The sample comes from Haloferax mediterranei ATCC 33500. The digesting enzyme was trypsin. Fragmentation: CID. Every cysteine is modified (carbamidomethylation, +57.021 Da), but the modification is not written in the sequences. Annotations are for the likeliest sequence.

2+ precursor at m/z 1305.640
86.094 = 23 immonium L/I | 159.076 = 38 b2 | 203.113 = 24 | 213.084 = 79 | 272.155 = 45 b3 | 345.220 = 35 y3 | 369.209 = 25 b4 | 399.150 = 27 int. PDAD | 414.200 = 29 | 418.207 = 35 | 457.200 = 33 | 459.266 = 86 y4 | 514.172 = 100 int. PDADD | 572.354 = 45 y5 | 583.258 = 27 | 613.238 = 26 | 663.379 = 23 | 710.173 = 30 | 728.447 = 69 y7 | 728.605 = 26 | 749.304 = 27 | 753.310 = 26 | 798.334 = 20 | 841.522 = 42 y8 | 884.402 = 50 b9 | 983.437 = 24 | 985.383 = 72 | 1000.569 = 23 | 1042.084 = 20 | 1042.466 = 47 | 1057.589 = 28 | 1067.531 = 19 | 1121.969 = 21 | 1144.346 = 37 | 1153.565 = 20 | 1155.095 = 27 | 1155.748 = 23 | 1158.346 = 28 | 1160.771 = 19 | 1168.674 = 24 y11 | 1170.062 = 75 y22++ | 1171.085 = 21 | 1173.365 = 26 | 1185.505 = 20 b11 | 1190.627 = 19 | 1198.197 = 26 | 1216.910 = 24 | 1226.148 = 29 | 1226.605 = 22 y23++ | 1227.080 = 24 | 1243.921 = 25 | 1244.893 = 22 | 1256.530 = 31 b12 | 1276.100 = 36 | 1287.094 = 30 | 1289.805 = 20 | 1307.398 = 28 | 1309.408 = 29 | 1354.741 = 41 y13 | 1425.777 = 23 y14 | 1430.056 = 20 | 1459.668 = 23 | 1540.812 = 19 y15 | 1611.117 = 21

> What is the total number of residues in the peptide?
It contains 25 residues.

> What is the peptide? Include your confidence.
SALPDADDVWDADANNVLGVLNGLR [high, 99%]

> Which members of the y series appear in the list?
y3, y4, y5, y7, y8, y11, y13, y14, y15, y22 and y23.